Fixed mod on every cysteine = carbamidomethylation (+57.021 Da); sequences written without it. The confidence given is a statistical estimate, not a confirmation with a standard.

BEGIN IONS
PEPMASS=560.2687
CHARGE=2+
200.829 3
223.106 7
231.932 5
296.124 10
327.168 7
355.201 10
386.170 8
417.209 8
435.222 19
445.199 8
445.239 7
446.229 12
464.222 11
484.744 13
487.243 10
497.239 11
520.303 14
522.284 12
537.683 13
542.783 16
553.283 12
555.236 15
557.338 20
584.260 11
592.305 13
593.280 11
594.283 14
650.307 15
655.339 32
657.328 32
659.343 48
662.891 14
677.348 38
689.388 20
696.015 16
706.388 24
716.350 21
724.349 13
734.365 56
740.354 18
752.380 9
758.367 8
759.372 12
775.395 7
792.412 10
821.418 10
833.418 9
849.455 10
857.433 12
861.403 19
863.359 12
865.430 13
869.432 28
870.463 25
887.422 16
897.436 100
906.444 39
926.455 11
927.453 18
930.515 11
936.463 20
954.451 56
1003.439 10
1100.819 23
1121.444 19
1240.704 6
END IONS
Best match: DVFTK[hydroxyisobutyryl]GYGF, 90%
Formula: C54H74N10O16
Calculated mass: 1118.5284 Da
Mass error: -5.0 ppm
Bond coverage: 6 of 8
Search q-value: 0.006
Measured neutral mass: 1118.523 Da
Peptide ends: one end was not made by the enzyme
Stretches of unproven order: D1-F3
Labelled peaks: {"223.11": "y2", "386.17": "y3", "657.33": "y5", "758.37": "y6", "677.35": "b5", "734.37": "b6", "897.44": "b7", "954.45": "b8", "740.35": "y6-18", "887.42": "y7-18", "659.34": "b5-18", "716.35": "b6-18", "869.43": "a7", "926.46": "a8", "435.22": "int K[hydroxyisobutyryl]GY"}

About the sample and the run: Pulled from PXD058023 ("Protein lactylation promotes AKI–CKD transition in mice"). Origin (species): Mus musculus. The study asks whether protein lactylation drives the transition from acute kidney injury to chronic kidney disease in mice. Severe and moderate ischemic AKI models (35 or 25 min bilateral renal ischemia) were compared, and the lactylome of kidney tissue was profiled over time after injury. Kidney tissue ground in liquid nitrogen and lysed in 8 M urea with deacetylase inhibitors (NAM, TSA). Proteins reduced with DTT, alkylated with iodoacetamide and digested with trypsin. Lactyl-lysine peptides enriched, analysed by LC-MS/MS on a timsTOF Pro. Sample conditions: material: kidney. The enzyme used for digestion was trypsin. Data acquired on timsTOF Pro. Charge deconvolution was applied to those fragments whose charge was readable.